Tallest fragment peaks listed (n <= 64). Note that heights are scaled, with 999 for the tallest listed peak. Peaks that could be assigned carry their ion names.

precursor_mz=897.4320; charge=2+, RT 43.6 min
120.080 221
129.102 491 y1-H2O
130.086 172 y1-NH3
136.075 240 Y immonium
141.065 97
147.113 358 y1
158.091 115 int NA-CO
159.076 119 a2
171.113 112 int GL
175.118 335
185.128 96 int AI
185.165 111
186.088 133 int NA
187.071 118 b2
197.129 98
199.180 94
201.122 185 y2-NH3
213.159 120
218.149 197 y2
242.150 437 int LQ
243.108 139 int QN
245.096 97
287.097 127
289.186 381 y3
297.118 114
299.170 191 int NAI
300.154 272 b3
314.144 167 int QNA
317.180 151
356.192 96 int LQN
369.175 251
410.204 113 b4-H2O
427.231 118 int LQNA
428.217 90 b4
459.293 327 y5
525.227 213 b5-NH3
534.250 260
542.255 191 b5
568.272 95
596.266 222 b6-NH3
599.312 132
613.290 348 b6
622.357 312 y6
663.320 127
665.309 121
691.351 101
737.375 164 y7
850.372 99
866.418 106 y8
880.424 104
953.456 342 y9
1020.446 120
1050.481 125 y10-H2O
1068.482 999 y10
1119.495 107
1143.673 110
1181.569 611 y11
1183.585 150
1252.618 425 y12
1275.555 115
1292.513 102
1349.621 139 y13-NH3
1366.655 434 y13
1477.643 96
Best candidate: ADLQNAIDSEDYGLAAK (firm)
Modifications: none | Molecular formula: C76H120N20O30 | Calculated mass: 1792.8479 Da | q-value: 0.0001 | Neutral mass: 1792.849 Da | Order not shown by the fragments: A1-D2, G13-L14

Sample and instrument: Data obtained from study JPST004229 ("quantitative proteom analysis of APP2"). Sample species: Arabidopsis thaliana. The digesting enzyme was trypsin. Setup: Orbitrap Exploris 480, HCD.